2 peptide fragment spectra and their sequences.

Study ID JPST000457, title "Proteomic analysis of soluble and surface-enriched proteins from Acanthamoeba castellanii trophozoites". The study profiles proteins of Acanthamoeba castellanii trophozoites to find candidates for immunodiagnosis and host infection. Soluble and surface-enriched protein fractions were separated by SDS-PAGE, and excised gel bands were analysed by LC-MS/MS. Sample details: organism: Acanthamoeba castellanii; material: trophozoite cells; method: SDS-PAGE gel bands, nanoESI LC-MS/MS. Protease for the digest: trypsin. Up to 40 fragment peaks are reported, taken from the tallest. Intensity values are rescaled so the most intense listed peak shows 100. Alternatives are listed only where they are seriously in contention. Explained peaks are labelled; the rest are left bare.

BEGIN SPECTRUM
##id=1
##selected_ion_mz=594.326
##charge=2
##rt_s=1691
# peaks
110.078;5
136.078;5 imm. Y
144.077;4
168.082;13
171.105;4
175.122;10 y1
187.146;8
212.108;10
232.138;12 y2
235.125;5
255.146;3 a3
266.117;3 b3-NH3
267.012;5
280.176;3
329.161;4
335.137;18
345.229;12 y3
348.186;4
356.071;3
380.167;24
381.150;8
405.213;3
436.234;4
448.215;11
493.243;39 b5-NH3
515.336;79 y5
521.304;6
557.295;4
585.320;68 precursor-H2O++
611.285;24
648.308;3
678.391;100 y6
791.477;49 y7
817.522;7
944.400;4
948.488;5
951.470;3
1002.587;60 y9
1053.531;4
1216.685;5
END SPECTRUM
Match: QGPNLYGLIGR - 90%
Formula: C53H86N16O15

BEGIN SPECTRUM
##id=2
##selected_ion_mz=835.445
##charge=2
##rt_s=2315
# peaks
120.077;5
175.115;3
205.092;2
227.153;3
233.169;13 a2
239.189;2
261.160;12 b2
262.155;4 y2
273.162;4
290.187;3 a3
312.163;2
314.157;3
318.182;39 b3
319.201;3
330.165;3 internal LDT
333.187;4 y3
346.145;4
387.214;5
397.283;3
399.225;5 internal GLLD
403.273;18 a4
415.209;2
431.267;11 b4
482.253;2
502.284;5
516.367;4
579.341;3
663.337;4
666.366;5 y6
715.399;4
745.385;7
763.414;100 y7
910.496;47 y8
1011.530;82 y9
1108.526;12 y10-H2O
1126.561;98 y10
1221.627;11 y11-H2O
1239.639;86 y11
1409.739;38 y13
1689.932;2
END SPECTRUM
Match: LFGLLDTFPSFVASR - 99%
Formula: C80H120N18O21